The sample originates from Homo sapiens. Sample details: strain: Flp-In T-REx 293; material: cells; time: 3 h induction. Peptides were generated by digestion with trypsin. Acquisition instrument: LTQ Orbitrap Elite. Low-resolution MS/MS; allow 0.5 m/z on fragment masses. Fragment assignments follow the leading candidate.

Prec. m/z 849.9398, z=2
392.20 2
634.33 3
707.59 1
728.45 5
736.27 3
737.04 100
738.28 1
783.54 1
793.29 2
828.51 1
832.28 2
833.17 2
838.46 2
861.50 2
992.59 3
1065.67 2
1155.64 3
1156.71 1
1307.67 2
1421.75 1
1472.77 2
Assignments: 737.04 = y12²⁺; 634.33 = y5; 1155.64 = y9; 992.59 = y8; 861.50 = y7; 838.46 = b7; 1065.67 = b9; 1307.67 = b11; 392.20 = y3; 1421.75 = b12; 1156.71 = y9 13C
Candidate: LLPGYYMNLNQNPR[Label:13C(6)]
P(correct): 99%
Modifications: a heavy SILAC label on R14
Chemical formula: C70[13C]6H117N21O21S
Monoisotopic mass: 1697.8655 Da
Precursor neutral mass: 1697.865 Da
Order not shown by the fragments: P3-Y5, N8-L9, N10-Q11, P13-R14